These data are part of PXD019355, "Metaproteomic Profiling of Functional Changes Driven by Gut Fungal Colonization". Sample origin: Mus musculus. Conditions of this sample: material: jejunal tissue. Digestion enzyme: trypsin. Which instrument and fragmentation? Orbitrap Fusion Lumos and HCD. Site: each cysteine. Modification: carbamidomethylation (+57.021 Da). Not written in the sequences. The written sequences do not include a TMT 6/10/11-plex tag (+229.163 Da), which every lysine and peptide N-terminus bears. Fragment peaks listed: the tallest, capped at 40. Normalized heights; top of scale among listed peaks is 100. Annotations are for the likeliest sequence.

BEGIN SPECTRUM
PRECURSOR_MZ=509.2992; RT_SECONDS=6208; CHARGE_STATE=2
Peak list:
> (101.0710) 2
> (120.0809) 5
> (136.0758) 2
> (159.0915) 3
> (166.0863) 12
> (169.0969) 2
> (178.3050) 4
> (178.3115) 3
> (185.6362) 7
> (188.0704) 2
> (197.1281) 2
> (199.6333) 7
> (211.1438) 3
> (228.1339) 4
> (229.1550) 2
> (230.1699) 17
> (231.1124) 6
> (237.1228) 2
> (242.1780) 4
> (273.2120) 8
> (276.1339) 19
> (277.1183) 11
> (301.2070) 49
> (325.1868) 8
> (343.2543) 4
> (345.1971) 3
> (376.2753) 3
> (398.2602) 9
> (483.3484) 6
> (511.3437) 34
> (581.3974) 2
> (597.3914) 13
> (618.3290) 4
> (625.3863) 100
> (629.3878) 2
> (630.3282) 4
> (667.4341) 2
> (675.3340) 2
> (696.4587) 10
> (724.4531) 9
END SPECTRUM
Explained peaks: y1 +F = 166.0863; b1 +A = 301.2070; b2 +P = 398.2602; b3 +L = 511.3437; b4 +N = 625.3863; b5 +V = 724.4531; y2-H2O = 276.1339; y2-NH3 = 277.1183; a1 = 273.2120; a3 = 483.3484; a4 = 597.3914; a5 = 696.4587; int(PL) = 211.1438; int(LN) = 228.1339; int(PLN) = 325.1868; imm. Q = 101.0710; imm. F = 120.0809; whole tag = 230.1699
Sequence: APLNVQF
Conf.: confident
Explained intensity: 81%; Protein match: Filamin-B (Flnb, Q80X90); Protein positions: 878-884; Termini: one end was not made by the enzyme; Order not fixed by the main ion series: none